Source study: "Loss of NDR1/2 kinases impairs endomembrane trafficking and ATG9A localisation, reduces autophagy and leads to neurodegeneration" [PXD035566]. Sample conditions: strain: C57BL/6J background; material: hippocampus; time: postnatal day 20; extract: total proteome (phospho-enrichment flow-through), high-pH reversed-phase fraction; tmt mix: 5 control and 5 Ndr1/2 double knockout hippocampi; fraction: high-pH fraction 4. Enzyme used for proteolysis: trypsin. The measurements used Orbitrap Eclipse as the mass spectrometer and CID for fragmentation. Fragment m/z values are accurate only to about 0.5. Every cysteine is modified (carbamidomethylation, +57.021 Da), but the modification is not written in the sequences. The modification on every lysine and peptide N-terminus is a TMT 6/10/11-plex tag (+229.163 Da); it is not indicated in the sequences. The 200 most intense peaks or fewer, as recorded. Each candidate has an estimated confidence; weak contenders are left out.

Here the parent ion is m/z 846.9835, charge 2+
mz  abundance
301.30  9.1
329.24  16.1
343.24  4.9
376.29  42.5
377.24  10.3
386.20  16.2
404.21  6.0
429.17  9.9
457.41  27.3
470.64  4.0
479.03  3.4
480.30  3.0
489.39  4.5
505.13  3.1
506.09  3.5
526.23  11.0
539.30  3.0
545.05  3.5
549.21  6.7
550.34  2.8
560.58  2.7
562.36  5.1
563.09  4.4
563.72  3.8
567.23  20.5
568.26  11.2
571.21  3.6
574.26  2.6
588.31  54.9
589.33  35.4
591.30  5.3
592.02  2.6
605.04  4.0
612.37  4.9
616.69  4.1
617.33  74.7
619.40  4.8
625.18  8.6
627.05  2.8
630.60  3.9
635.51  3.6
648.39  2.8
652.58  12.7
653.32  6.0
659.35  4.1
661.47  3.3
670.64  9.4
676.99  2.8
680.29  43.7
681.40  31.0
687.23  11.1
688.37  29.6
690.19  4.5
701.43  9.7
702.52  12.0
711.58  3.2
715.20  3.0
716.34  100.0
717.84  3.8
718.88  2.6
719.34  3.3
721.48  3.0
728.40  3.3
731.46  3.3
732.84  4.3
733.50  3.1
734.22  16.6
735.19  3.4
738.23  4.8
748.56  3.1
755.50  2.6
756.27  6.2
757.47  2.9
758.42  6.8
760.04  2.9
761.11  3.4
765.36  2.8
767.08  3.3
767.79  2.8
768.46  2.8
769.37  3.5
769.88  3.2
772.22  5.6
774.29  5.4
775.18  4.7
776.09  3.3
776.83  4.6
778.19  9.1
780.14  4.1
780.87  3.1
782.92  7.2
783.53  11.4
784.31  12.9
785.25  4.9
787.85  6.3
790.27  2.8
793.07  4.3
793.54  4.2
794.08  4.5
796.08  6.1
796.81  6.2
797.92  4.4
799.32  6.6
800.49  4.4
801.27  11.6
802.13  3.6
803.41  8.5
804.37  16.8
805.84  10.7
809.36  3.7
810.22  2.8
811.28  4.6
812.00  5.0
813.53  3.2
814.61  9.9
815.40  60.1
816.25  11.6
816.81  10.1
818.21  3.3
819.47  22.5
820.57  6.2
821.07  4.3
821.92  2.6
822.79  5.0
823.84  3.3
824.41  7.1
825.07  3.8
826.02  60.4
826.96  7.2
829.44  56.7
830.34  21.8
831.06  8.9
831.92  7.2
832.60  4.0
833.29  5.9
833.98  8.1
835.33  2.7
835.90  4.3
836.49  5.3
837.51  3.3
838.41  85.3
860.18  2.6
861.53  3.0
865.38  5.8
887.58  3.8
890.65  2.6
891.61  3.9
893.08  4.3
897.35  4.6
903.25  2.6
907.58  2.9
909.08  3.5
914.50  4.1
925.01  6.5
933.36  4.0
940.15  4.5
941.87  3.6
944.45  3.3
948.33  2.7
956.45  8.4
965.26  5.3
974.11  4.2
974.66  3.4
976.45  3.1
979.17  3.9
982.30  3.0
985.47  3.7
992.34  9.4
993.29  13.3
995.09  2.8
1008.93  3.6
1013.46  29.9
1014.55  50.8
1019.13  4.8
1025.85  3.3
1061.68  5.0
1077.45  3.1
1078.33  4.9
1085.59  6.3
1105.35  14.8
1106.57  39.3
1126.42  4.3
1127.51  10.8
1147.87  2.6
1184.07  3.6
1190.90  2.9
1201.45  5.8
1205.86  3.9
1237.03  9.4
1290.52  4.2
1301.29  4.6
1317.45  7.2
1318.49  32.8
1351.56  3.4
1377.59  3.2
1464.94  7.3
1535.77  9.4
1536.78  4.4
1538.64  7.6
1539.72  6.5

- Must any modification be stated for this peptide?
  Modifications to report: none.

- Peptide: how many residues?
  It contains 11 residues.

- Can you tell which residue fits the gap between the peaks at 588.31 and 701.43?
  Subtraction gives 113.12, which matches the residue mass of leucine or isoleucine (L/I) (113.08).

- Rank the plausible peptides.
  SSYLPSQIPDK [0.98]

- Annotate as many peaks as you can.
  y1 = 376.29; y1 iso1 = 377.24; b2-H2O = 386.20; b2 = 404.21; a3 = 539.30; b3-H2O = 549.21; b3-H2O iso1 = 550.34; b3 = 567.23; y3 = 588.31; b4 = 680.29; y4 = 701.43; y5 = 829.44; y5 iso1 = 830.34; b7 = 992.34; y7 = 1013.46